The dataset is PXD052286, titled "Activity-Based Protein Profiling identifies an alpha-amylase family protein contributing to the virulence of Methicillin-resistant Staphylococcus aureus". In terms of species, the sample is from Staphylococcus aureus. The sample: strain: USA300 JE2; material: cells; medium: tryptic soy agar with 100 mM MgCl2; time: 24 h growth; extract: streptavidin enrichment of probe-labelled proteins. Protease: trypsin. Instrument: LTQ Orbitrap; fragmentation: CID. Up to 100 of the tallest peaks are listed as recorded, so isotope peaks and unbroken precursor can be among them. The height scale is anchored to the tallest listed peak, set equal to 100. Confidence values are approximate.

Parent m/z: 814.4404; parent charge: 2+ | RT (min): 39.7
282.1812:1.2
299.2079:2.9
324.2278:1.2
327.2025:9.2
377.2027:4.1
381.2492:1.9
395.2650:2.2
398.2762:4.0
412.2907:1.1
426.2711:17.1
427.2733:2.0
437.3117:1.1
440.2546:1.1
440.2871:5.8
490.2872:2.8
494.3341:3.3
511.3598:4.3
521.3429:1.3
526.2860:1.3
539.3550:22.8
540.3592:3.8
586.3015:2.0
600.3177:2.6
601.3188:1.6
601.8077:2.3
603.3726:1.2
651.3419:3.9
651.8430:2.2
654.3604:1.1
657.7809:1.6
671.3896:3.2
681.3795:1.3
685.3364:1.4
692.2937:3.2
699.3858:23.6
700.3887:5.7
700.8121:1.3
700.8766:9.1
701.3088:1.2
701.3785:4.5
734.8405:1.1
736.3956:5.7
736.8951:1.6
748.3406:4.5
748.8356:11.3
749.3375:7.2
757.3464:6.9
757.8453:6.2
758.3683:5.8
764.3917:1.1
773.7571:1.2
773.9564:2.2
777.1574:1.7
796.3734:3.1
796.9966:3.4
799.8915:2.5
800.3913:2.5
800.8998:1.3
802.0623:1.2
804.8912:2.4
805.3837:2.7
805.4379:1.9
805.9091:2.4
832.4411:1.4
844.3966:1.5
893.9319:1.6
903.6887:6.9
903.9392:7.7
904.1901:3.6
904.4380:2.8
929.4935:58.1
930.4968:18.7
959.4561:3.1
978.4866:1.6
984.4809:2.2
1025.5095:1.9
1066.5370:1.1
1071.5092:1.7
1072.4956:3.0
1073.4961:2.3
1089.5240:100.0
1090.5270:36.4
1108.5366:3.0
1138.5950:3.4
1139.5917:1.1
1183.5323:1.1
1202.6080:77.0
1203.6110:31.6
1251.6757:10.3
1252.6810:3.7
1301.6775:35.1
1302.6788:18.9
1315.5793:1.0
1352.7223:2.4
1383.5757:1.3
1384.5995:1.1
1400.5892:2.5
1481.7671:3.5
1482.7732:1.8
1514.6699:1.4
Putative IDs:
- GVAVVIC[Carbamidomethyl]PNDLLTEK - 99%
Monoisotopic mass: 1626.8651 Da; Explained intensity: 79%; Bonds covered: 12 of 14
Matched peaks: 1089.5240 (y9); 1202.6080 (y10); 929.4935 (y8); 1090.5270 (y9 13C); 1301.6775 (y11); 1203.6110 (y10 13C); 699.3858 (b7); 539.3550 (b6); 1302.6788 (y11 13C); 930.4968 (y8 13C); 426.2711 (b5); 1251.6757 (b12); 327.2025 (b4); 700.8766 (y12++); 700.3887 (b7 13C); 736.3956 (y13++); 701.3785 (y12++ 13C); 511.3598 (a6); 377.2027 (y3); 398.2762 (a5); 651.3419 (y11++); 540.3592 (b6 13C); 1252.6810 (b12 13C); 1481.7671 (b14); 1138.5950 (b11); 671.3896 (a7); 1072.4956 (y9-NH3); 299.2079 (a4); 490.2872 (y4); 1352.7223 (b13); 1073.4961 (y9-NH3 13C); 601.8077 (y10++); 651.8430 (y11++ 13C); 427.2733 (b5 13C); 805.4379 (precursor-H2O++); 1025.5095 (b10); 1482.7732 (b14 13C); 1071.5092 (y9-H2O); 736.8951 (y13++ 13C); 832.4411 (y7); 681.3795 (b7-H2O); 521.3429 (b6-H2O); 603.3726 (y5); 1139.5917 (b11 13C)